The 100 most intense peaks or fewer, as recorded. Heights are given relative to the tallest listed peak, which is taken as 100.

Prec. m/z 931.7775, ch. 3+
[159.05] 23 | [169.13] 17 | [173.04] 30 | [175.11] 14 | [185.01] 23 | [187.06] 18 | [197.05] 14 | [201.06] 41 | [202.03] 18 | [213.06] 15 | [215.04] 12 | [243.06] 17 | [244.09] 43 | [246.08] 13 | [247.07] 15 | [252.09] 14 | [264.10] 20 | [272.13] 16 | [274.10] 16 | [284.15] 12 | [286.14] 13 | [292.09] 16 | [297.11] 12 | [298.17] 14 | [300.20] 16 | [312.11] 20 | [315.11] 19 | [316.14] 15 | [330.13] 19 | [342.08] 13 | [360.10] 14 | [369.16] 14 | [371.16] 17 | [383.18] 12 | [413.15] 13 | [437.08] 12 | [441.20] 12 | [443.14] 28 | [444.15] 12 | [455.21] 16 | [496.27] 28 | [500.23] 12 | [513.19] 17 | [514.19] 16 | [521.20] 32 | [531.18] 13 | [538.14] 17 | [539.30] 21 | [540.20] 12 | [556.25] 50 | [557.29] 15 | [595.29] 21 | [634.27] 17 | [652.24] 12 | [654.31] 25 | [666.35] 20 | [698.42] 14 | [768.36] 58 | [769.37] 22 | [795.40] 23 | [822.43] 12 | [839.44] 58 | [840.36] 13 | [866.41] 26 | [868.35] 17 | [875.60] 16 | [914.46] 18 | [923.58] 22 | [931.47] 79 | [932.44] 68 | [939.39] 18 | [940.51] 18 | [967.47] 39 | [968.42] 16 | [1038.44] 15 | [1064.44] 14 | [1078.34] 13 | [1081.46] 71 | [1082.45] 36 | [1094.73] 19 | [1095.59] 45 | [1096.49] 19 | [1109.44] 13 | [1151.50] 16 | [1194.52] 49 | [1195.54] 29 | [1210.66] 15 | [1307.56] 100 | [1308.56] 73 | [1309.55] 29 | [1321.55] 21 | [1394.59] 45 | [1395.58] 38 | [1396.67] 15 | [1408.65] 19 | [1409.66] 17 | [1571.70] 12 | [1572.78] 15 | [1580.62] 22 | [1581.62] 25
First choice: AEETSSPVIGELWSPDQTAEASHVSR[+10.0083], near certain, 99%
Molecular formula: C112[13C]6H183N29[15N]4O45 | Calculated monoisotopic mass: 2792.3128 Da | Explained intensity: 35% | Cleavages seen: 16 of 25 | Measured neutral mass: 2792.311 Da | Order not fixed by the main ion series: A1-E2, T4-I9, G10-L12, S22-H23
Marked peaks: 1307.56 y12 | 1308.56 y12 13C | 1394.59 y13 | 1095.59 y10 | 201.06 b2 | 967.47 y9 | 1395.58 y13 13C | 173.04 a2 | 866.41 y8 | 654.31 y12^2 | 1581.62 y14 13C | 185.01 y1 | 159.05 imm W | 795.40 y7 | 1580.62 y14 | 595.29 y5 | 666.35 y6 | 312.11 b3-18 | 330.13 b3 | 1096.49 y10 13C | 940.51 y17^2 | 914.46 b9 | 371.16 y3 | 968.42 y9 13C | 272.13 y2 | 1210.66 y11 | 1064.44 b20^2 | 298.17 y5^2 | 413.15 b4-18 | 500.23 b5-18

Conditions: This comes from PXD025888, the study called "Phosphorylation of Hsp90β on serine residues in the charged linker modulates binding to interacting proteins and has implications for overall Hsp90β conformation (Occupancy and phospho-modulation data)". Organism(s): Homo sapiens. Human Hsp90β phosphorylation at two linker serines was measured in cultured cell lines by targeted mass spectrometry, and compared across stresses, drugs and cellular compartments. Wild type and a non-phosphorylatable double alanine mutant were also compared for interacting proteins. Acquisition was done on Orbitrap Fusion. Low-resolution MS/MS; allow 0.5 m/z on fragment masses.